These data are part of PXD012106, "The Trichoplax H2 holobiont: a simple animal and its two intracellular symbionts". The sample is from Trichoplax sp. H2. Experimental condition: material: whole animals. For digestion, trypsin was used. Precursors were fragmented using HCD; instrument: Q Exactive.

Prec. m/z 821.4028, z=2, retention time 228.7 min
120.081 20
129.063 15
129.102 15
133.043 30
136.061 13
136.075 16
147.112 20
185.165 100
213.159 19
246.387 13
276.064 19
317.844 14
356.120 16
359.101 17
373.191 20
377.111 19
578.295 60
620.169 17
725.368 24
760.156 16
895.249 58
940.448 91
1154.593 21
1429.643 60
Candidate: LVC[Carbamidomethyl]DTLSQFGC[Carbamidomethyl]TLK
Confidence: very high, 99%
Modifications: carbamidomethylation on C3 and carbamidomethylation on C11
Elemental formula: C70H116N18O23S2
Theoretical neutral mass: 1640.7902 Da
Precursor mass error: +0.5 ppm
Intensity explained: 75%
Cleavages seen: 7 of 13
Neutral mass: 1640.791 Da
Order not fixed by the main ion series: L1-V2, T5-L6, S7-Q8, G10-L13
Ion assignments:
120.081 20 Imm-F
129.063 15 n/a
129.102 15 y1-H2O
133.043 30 Imm-C(cam)
136.061 13 n/a
136.075 16 n/a
147.112 20 y1
185.165 100 a2
213.159 19 b2
246.387 13 n/a
276.064 19 int. C[Carbamidomethyl]D
317.844 14 n/a
356.120 16 n/a
359.101 17 int. C[Carbamidomethyl]DT-H2O
373.191 20 b3
377.111 19 int. C[Carbamidomethyl]DT
578.295 60 y5
620.169 17 n/a
725.368 24 y6
760.156 16 n/a
895.249 58 n/a
940.448 91 y8
1154.593 21 y10
1429.643 60 y12